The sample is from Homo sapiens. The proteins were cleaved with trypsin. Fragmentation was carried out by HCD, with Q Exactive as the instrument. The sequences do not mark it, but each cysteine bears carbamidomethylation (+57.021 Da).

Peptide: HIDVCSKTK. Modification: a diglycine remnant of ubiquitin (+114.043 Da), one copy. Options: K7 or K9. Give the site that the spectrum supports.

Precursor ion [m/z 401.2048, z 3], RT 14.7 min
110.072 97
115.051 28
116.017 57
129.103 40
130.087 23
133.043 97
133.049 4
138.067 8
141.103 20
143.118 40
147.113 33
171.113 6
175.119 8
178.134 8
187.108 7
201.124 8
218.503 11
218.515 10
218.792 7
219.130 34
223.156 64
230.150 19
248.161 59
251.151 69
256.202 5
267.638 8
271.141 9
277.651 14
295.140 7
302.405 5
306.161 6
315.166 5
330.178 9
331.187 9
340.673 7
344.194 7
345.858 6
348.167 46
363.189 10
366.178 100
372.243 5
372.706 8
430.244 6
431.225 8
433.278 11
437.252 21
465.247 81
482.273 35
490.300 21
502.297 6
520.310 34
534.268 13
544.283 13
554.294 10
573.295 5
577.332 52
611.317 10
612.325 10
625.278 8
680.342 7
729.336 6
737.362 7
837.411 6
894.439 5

HIDVCSK[GG]TK, modified at K7. The modification must be on K7, not on K9, to fit y1 at 147.113 and y2 at 248.161.

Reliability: 0.99
Explained peaks: 147.113: y1; 248.161: y2; 490.300: y3; 577.332: y4; 737.362: y5; 251.151: b2; 366.178: b3; 465.247: b4; 625.278: b5; 129.103: y1-H2O; 130.087: y1-NH3; 230.150: y2-H2O; 348.167: b3-H2O; 223.156: a2; 437.252: a4; 330.178: internal-SK[GG]; 344.194: internal-K[GG]T; 431.225: internal-SK[GG]T; 110.072: immonium H; 133.043: immonium C(cam)